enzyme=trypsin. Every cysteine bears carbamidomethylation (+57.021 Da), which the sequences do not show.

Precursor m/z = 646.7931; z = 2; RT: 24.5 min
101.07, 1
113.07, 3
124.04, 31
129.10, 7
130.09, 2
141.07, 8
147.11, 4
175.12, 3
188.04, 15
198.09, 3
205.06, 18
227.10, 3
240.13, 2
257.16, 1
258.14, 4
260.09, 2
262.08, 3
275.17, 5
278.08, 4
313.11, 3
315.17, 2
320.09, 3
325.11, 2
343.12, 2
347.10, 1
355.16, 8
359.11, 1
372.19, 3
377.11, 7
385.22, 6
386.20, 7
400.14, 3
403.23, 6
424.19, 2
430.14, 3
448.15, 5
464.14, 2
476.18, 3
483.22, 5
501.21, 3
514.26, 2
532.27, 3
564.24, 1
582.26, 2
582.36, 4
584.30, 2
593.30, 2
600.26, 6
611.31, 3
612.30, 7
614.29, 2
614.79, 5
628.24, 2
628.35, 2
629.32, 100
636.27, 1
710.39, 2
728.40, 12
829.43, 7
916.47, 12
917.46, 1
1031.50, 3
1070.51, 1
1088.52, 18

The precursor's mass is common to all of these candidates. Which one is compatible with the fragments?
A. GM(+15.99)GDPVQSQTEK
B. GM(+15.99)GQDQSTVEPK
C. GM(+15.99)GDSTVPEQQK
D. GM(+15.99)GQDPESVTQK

C; GM(+15.99)GDSTVPEQQK. A count of matched b and y ions gives 7 for A, 5 for B, 14 for C and 6 for D.

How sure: confident, 99%
Fragment ions: 101.07 immonium Q; 129.10 y1-H2O; 130.09 y1-NH3; 141.07 b2-CH4SO; 147.11 y1; 198.09 b3-CH4SO; 205.06 b2; 227.10 int. PE; 257.16 y2-H2O; 258.14 y2-NH3; 260.09 int. GDS; 262.08 b3; 275.17 y2; 313.11 b4-CH4SO; 320.09 int. M(+15.99)GD; 355.16 int. PEQ; 359.11 b4-H2O; 377.11 b4; 385.22 y3-H2O; 386.20 y3-NH3; 400.14 b5-CH4SO; 403.23 y3; 464.14 b5; 483.22 int. PEQQ; 514.26 y4-H2O; 532.27 y4; 611.31 y5-H2O; 612.30 y5-NH3; 614.79 p-CH4SO^2; 629.32 y5; 710.39 y6-H2O; 728.40 y6; 829.43 y7; 916.47 y8; 1031.50 y9; 1070.51 y10-H2O; 1088.52 y10